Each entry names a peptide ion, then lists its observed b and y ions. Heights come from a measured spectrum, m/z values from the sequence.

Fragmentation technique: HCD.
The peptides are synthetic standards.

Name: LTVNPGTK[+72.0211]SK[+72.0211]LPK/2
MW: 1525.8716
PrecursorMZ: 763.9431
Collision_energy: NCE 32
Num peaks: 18
147.113 572 y1
215.139 402 b2
244.166 386 y2
314.207 64 b3
357.250 50 y3
428.250 88 b4
473.284 18 y7(2+)
525.303 10 b5
550.322 999 y9(2+)
607.343 67 y10(2+)
644.398 145 y5
844.514 79 y6
945.562 40 y7
970.520 84 b9
1002.583 97 y8
1099.636 891 y9
1213.679 149 y10
1413.795 12 y12

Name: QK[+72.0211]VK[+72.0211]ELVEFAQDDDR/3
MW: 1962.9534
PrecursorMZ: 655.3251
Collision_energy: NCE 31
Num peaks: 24
175.119 763 y1
290.146 469 y2
314.687 90 b4(2+)
324.633 75 y5(2+)
329.182 166 b2
360.151 64 y6(2+)
379.208 206 b5(2+)
405.173 142 y3
428.250 306 b3
433.686 29 y7(2+)
435.750 269 b6(2+)
485.284 210 b7(2+)
498.207 52 y8(2+)
520.200 475 y4
549.806 73 b8(2+)
648.258 788 y5
719.295 982 y6
757.409 919 b5
866.364 702 y7
870.493 591 b6
969.562 119 b7
995.406 999 y8
1094.475 123 y9
1098.604 32 b8

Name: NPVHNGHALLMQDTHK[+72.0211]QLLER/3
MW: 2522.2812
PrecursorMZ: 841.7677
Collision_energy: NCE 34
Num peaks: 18
175.119 999 y1
212.103 296 b2
311.171 241 b3
414.199 366 b8(2+)
448.230 164 b4
470.741 209 b9(2+)
498.285 197 y7(2+)
658.388 290 y5
670.352 149 y10(2+)
858.504 347 y6
995.563 367 y7
1038.536 205 y17(2+)
1096.611 186 y8
1107.066 226 y18(2+)
1211.638 291 y9
1339.696 205 y10
1470.737 355 y11
1583.821 299 y12

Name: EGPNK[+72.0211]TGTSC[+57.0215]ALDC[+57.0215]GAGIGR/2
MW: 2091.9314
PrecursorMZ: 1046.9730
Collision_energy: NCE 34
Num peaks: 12
175.119 681 y1
232.140 999 y2
345.224 246 y3
398.167 386 b4
402.246 855 y4
473.283 285 y5
530.305 936 y6
598.283 209 b5
699.331 140 b6
756.352 97 b7
846.354 100 b16(2+)
1809.822 420 y17

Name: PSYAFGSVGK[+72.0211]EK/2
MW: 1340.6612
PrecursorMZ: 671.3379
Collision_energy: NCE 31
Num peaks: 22
147.113 183 y1
185.092 890 b2
276.155 145 y2
348.155 537 b3
360.200 14 y6(2+)
419.193 424 b4
462.245 52 y8(2+)
476.271 76 y3
533.293 432 y4
566.261 74 b5
579.295 23 y10(2+)
623.282 26 b6
632.361 143 y5
710.314 31 b7
719.393 290 y6
776.415 886 y7
809.383 3 b8
923.483 999 y8
994.520 566 y9
1157.584 462 y10
1195.563 9 b11
1244.616 430 y11

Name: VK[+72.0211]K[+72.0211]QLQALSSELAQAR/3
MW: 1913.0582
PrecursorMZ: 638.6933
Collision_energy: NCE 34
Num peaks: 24
175.119 191 y1
246.156 62 y2
300.192 170 b2
314.687 120 b4(2+)
371.229 207 b5(2+)
374.215 140 y3
435.258 240 b6(2+)
445.252 351 y4
470.777 286 b7(2+)
500.308 173 b3
527.319 37 b8(2+)
558.336 380 y5
570.835 20 b9(2+)
628.366 380 b4
687.378 211 y6
741.451 213 b5
774.410 457 y7
861.442 999 y8
869.509 72 b6
940.546 247 b7
974.527 328 y9
1045.564 306 y10
1053.630 22 b8
1173.622 35 y11

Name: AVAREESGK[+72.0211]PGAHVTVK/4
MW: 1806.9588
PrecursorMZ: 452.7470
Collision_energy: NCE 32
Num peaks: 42
147.113 242 y1
171.113 317 b2
199.629 5 b4(2+)
242.150 11 b3
246.181 53 y2
270.161 16 y8(3+)
292.182 36 y5(2+)
327.700 5 y6(2+)
328.672 1 b6(2+)
336.866 2 y9(3+)
347.229 59 y3
355.873 5 y10(3+)
356.211 27 y7(2+)
372.188 10 b7(2+)
384.884 13 y11(3+)
398.251 10 b4
400.698 1 b8(2+)
404.737 999 y8(2+)
409.211 57 b12(3+)
446.297 127 y4
504.795 35 y9(2+)
521.602 1 b15(3+)
522.946 25 y14(3+)
533.306 21 y10(2+)
546.625 433 y15(3+)
576.822 7 y11(2+)
579.648 58 y16(3+)
583.356 89 y5
654.393 68 y6
656.336 31 b6
681.842 1 b13(2+)
705.865 8 y13(2+)
711.415 207 y7
731.376 5 b14(2+)
743.368 3 b7
781.900 3 b15(2+)
783.915 3 y14(2+)
800.390 18 b8
808.468 833 y8
1000.506 14 b9
1008.584 1 y9
1225.617 2 b12

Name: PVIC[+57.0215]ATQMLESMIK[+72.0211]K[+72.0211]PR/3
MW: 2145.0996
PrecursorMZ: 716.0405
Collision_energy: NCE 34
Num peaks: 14
175.119 540 y1
197.128 165 b2
272.172 485 y2
310.213 64 b3
336.706 51 y4(2+)
393.248 122 y5(2+)
472.288 532 y3
672.404 999 y4
785.488 768 y5
916.528 304 y6
1003.560 659 y7
1025.031 20 y16(2+)
1132.603 461 y8
1376.728 29 y10

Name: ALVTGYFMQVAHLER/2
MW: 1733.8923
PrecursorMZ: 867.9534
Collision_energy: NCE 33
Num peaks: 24
175.119 320 y1
185.128 768 b2
284.197 173 b3
304.162 107 y2
385.245 59 b4
417.246 165 y3
442.266 69 b5
492.258 60 y8(2+)
554.305 364 y4
565.792 54 y9(2+)
605.329 69 b6
625.342 525 y5
647.324 44 y10(2+)
675.835 36 y11(2+)
724.410 409 y6
726.359 181 y12(2+)
775.893 32 y13(2+)
852.469 462 y7
983.509 845 y8
1130.578 999 y9
1293.641 369 y10
1350.662 850 y11
1451.710 962 y12
1550.778 165 y13

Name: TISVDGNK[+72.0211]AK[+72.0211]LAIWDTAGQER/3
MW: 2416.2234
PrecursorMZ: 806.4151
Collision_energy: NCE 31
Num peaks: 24
175.119 252 y1
215.139 290 b2
302.171 147 b3
304.162 222 y2
331.167 72 y6(2+)
489.242 302 y4
516.266 34 b5
560.279 292 y5
573.288 51 b6
579.804 184 b10(2+)
661.326 688 y6
687.331 35 b7
730.381 38 y12(2+)
776.353 585 y7
821.446 10 b14(2+)
887.447 27 b8
929.483 25 b16(2+)
962.433 999 y8
1075.517 580 y9
1146.554 297 y10
1158.595 115 y20(2+)
1158.600 115 b10
1259.638 137 y11
1459.754 116 y12

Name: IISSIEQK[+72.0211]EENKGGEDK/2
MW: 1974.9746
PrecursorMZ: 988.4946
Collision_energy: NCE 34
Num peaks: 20
147.113 143 y1
227.175 763 b2
262.140 325 y2
314.207 208 b3
401.239 229 b4
448.204 163 y4
505.225 662 y5
633.320 307 y6
731.836 146 y12(2+)
747.363 640 y7
831.894 114 y14(2+)
875.411 349 y15(2+)
876.406 487 y8
931.953 126 y16(2+)
1005.448 732 y9
1205.564 668 y10
1333.623 370 y11
1462.666 999 y12
1575.750 128 y13
1749.814 548 y15

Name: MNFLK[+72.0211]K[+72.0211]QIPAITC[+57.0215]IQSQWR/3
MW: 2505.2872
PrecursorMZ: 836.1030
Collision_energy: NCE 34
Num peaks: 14
175.119 645 y1
246.091 516 b2
361.198 429 y2
393.159 679 b3
453.741 222 b6(2+)
489.257 109 y3
506.243 313 b4
576.289 490 y4
704.347 999 y5
706.359 661 b5
817.432 753 y6
906.475 377 b6
1034.534 517 b7
1147.618 380 b8

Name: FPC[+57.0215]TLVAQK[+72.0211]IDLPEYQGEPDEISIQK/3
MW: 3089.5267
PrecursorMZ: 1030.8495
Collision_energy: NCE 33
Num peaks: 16
147.113 154 y1
275.171 202 y2
388.255 142 y3
475.287 525 y4
588.372 128 y5
622.312 38 y11(2+)
717.414 150 y6
816.891 188 y14(2+)
832.441 49 y7
929.494 999 y8
1058.536 80 y9
1115.558 593 y10
1117.571 124 b9
1243.616 55 y11
1406.680 222 y12
1632.775 338 y14

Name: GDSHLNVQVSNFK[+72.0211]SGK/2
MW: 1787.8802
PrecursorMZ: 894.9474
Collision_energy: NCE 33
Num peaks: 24
147.113 386 y1
204.134 414 y2
291.166 889 y3
397.147 999 b4
491.282 714 y4
510.231 781 b5
624.274 592 b6
638.351 382 y5
723.342 681 b7
752.394 225 y6
765.407 195 y13(2+)
808.923 144 y14(2+)
839.426 793 y7
851.401 350 b8
938.494 523 y8
950.469 295 b9
1037.501 112 b10
1066.553 701 y9
1151.544 143 b11
1165.621 397 y10
1279.664 923 y11
1298.612 154 b12
1392.748 477 y12
1498.729 117 b13